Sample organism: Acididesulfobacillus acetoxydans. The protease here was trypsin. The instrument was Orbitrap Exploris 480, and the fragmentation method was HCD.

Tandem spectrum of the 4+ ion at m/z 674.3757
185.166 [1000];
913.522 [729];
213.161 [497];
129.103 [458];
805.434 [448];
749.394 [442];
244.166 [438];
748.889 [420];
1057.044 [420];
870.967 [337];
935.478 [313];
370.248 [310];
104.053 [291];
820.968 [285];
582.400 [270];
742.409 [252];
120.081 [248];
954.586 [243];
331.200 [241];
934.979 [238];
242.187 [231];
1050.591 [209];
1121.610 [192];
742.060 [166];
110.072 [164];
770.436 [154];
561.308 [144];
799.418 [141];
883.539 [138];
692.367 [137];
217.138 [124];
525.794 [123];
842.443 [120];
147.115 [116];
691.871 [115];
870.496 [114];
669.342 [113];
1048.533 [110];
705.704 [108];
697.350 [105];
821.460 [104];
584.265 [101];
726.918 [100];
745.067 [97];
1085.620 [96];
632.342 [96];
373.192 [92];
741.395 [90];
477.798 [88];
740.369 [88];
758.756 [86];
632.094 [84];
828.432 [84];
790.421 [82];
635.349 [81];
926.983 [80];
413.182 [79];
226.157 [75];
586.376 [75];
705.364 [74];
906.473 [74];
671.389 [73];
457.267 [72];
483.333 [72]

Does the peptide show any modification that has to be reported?
No, none to report.

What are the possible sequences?
VILKQPFGAMLNNFAHPAALMVSPK
P(correct): 99%

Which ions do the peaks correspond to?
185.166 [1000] a2;
913.522 [729] y9;
213.161 [497] b2;
129.103 [458] y1-H2O;
805.434 [448] y15++;
749.394 [442] y14++ isotope;
244.166 [438] y2;
748.889 [420] y14++;
1057.044 [420] y20++;
870.967 [337] y16++;
935.478 [313] y18++ isotope;
370.248 [310] internal LKQ;
104.053 [291] M immonium;
820.968 [285] unassigned;
582.400 [270] b5;
742.409 [252] unassigned;
120.081 [248] F immonium;
954.586 [243] b9;
331.200 [241] y3;
934.979 [238] y18++;
242.187 [231] internal LK;
1050.591 [209] y10;
1121.610 [192] y11;
742.060 [166] unassigned;
110.072 [164] H immonium;
770.436 [154] unassigned;
561.308 [144] y5;
799.418 [141] unassigned;
883.539 [138] b8;
692.367 [137] y13++ isotope;
217.138 [124] unassigned;
525.794 [123] y10++;
842.443 [120] unassigned;
147.115 [116] y1;
691.871 [115] y13++;
870.496 [114] unassigned;
669.342 [113] unassigned;
1048.533 [110] y20-NH3++;
705.704 [108] unassigned;
697.350 [105] unassigned;
821.460 [104] unassigned;
584.265 [101] unassigned;
726.918 [100] unassigned;
745.067 [97] unassigned;
1085.620 [96] b10;
632.342 [96] unassigned;
373.192 [92] internal GAML;
741.395 [90] unassigned;
477.798 [88] b9++;
740.369 [88] y14-NH3++;
758.756 [86] unassigned;
632.094 [84] unassigned;
828.432 [84] unassigned;
790.421 [82] y22+++;
635.349 [81] unassigned;
926.983 [80] unassigned;
413.182 [79] unassigned;
226.157 [75] y2-H2O;
586.376 [75] unassigned;
705.364 [74] unassigned;
906.473 [74] y17++;
671.389 [73] unassigned;
457.267 [72] y9++;
483.333 [72] internal ILKQ